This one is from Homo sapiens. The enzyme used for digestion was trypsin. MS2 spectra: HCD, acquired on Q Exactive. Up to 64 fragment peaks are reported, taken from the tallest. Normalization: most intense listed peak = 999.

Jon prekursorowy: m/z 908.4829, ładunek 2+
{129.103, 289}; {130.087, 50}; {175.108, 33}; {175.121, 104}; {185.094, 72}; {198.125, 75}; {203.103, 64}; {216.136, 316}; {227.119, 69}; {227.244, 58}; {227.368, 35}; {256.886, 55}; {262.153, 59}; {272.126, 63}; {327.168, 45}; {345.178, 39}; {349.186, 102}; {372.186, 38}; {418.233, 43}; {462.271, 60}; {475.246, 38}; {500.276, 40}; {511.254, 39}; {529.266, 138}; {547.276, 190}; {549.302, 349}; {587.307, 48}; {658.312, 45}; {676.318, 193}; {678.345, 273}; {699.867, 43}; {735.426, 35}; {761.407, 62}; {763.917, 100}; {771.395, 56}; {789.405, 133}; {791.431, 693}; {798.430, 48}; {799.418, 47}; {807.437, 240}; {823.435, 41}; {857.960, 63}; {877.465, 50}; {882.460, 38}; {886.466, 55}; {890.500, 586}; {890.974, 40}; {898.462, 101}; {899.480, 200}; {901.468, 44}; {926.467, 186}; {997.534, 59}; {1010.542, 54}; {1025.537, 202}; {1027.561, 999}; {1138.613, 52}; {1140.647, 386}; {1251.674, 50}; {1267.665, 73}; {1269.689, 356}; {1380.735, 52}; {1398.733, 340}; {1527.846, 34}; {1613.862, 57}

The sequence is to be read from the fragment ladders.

With m/z 908.4829 and charge 2+, the precursor has a neutral mass of 1814.951 Da.

y ladder, starting at 19.018 for water plus a proton, read from the C-terminus:
y1 175.121: +156.103 = R
y2 262.153: +87.032 = S
y3 349.186: +87.033 = S
y4 462.271: +113.085 = L/I
y5 549.302: +87.031 = S
y6 678.345: +129.043 = E
y7 791.431: +113.086 = L/I
y8 890.500: +99.069 = V
y9 1027.561: +137.061 = H
y10 1140.647: +113.086 = L/I
y11 1269.689: +129.042 = E
y12 1398.733: +129.044 = E
y14 1613.862: +215.129 = maybe K + S; order not shown
Spacing between the final y ion and MH+: 202.10 = maybe A + M, or C + V, or T + T; order not shown

b series, read from the N-terminus, starting from a proton (1.007):
b2 203.103: +202.096 = maybe A + M, or C + V, or T + T; order not shown
b4 418.233: +215.130 = maybe K + S; order not shown
b5 547.276: +129.043 = E
b6 676.318: +129.042 = E
b7 789.405: +113.087 = L/I
b8 926.467: +137.062 = H
b9 1025.537: +99.070 = V
b10 1138.613: +113.076 = L/I
b11 1267.665: +129.052 = E

These steps get as far as (202.096 Da)(215.130 Da)EELHVLESLSSR, leaving the gaps open. L is written for L/I.

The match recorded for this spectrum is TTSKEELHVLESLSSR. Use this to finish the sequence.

TT weighs 202.095, for the gap of 202.096.
SK weighs 215.127, for the gap of 215.130.
The peptide's calculated mass is 1814.937 Da.

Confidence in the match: secure
Identified fragments: 175.108 [a2+], 175.121 [y1+], 185.094 [b2-H2O+], 198.125 [internal-SK-H2O], 203.103 [b2+], 216.136 [internal-SK], 262.153 [y2+], 272.126 [b3-H2O+], 327.168 [internal-SKE-H2O], 345.178 [internal-SKE], 349.186 [y3+], 418.233 [b4+], 462.271 [y4+], 500.276 [internal-KEEL], 529.266 [b5-H2O+], 547.276 [b5+], 549.302 [y5+], 658.312 [b6-H2O+], 676.318 [b6+], 678.345 [y6+], 699.867 [y12++], 761.407 [a7+], 763.917 [y13++], 771.395 [b7-H2O+], 789.405 [b7+], 791.431 [y7+], 798.430 [y14-H2O++], 807.437 [y14++], 857.960 [y15++], 890.500 [y8+], 899.480 [parent-H2O++], 926.467 [b8+], 997.534 [a9+], 1010.542 [y9-NH3+], 1025.537 [b9+], 1027.561 [y9+], 1138.613 [b10+], 1140.647 [y10+], 1251.674 [y11-H2O+], 1267.665 [b11+], 1269.689 [y11+], 1398.733 [y12+], 1613.862 [y14+]